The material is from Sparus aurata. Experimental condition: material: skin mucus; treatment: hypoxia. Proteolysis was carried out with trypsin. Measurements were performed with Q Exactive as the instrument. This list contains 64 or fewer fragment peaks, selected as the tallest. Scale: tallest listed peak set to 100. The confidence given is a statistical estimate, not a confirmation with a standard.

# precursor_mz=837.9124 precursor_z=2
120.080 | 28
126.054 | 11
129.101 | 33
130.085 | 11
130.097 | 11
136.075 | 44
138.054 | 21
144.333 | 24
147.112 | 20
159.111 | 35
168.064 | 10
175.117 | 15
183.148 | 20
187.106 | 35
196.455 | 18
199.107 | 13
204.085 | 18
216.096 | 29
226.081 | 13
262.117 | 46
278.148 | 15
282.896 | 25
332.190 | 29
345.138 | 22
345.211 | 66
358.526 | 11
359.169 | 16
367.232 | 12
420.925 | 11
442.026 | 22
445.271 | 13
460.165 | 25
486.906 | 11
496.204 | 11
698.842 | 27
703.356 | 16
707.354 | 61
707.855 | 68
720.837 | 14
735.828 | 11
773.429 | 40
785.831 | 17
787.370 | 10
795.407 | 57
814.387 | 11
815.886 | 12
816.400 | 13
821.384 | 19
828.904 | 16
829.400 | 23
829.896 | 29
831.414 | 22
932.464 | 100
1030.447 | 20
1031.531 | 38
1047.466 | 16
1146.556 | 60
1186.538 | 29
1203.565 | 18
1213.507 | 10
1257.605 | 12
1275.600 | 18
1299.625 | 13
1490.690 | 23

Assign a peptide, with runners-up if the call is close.
1) FNPIGVENTEENRR: very high

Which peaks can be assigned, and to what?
{"175.12": "y1 +R", "703.36": "y5", "1047.47": "y8 +ENT", "1146.56": "y9 +V", "1203.57": "y10 +G", "707.35": "y12++ +PI", "262.12": "b2 +FN", "359.17": "b3 +P", "787.37": "y6-NH3", "1030.45": "y8-NH3", "1186.54": "y10-NH3", "1299.63": "y11-NH3", "698.84": "y12-NH3++", "828.90": "precursor-H2O++", "829.40": "precursor-NH3++", "345.14": "int. ENT", "367.23": "int. PIGV", "120.08": "immonium F", "707.86": "y12++ isotope", "829.90": "precursor-NH3++ isotope"}